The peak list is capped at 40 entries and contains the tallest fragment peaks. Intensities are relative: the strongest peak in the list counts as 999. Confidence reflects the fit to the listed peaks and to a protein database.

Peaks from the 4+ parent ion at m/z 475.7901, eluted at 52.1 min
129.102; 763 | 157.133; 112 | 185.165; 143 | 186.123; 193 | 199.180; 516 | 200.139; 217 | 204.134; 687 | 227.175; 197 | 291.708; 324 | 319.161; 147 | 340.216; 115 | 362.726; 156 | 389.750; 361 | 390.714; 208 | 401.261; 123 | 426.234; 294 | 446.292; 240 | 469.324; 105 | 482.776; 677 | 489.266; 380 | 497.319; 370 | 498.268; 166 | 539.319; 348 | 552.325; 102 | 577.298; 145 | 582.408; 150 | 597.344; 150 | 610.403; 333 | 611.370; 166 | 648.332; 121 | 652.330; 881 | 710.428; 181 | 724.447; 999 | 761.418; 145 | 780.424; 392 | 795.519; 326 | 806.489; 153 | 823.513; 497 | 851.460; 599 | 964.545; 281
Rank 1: LIRNLNVILAKYGLDGK
ID confidence: 99%
Next best: nothing close
PTMs: none | Explained intensity: 79% | Backbone bonds with an ion: 12 of 16 | Protein: Alpha-2-macroglobulin receptor-associated protein (LRPAP1, P30533) | Observed mass: 1899.131 Da
Explained peaks: 129.10: y1-H2O, 186.12: y2-H2O, 199.18: a2, 200.14: internal-AK, 204.13: y2, 227.18: b2, 319.16: y3, 362.73: b6++, 390.71: y7++, 426.23: y8++, 469.32: a4, 482.78: y9++, 489.27: y5, 497.32: b4, 539.32: y10++, 582.41: a5, 610.40: b5, 652.33: y6, 724.45: b6, 780.42: y7, 795.52: a7, 806.49: b7-NH3, 823.51: b7, 851.46: y8, 964.55: y9

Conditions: This sample is of Homo sapiens origin. The protease used was trypsin. Peptide fragmentation: HCD.